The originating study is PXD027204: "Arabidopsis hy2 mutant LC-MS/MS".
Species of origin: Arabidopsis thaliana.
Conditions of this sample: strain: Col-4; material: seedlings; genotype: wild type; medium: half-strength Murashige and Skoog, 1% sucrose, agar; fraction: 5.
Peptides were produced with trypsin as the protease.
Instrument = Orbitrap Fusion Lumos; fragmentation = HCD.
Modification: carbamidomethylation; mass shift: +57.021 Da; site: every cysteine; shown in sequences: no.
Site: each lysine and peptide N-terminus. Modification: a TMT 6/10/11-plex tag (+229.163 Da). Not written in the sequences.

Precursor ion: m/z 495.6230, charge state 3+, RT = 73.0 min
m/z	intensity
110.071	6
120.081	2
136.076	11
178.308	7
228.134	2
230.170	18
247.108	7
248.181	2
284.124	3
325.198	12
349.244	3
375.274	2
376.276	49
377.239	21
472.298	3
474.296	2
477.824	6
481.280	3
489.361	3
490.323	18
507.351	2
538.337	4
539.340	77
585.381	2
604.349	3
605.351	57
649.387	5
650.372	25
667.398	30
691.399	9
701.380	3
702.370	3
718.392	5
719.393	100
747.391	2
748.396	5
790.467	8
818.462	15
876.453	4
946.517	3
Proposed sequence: FLDNVQYK
Confidence in the match: very high
Precursor mass error: +2.1 ppm
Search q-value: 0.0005
Observed mass: 1483.847 Da
Identified fragments: Imm-F = 120.081 | Imm-Y = 136.076 | VQ internal = 228.134 | intact tag = 230.170 | a1 = 349.244 | y1 = 376.276 | b1 = 377.239 | b2 = 490.323 | y2 = 539.340 | b3 = 605.351 | y3-H2O = 649.387 | y3-NH3 = 650.372 | y3 = 667.398 | a4 = 691.399 | b4-H2O = 701.380 | b4-NH3 = 702.370 | b4 = 719.393 | a5 = 790.467 | b5 = 818.462 | b6 = 946.517